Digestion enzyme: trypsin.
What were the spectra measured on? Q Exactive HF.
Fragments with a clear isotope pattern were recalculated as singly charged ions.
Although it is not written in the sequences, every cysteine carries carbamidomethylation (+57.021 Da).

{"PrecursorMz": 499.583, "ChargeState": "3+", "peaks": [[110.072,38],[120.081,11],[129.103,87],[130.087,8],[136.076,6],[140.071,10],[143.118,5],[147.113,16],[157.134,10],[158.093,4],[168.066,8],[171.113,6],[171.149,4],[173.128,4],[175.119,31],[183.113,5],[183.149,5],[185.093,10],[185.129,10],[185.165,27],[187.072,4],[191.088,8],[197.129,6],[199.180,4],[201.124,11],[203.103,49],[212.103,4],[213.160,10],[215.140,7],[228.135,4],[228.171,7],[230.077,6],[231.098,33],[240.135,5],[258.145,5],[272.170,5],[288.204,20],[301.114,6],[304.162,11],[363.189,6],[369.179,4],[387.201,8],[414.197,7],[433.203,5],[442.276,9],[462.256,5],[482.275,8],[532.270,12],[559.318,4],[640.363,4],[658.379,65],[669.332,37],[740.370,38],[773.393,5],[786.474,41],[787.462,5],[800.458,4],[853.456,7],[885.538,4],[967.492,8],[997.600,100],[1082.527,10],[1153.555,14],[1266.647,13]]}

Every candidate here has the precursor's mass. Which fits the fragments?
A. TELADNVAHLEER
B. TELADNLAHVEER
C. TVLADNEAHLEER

Final answer: B, TELADNLAHVEER. Series b and y, matched ions: 9 for A, 12 for B and 4 for C.

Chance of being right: 99%
Annotation:
203.10: a2
740.37: y6
110.07: imm H
669.33: y5
231.10: b2
175.12: y1
1153.56: y10
1266.65: y11
532.27: y4
304.16: y2
1082.53: y9
967.49: y8
853.46: y7
414.20: int. LADN
301.11: int. ADN
433.20: y3
158.09: y1-17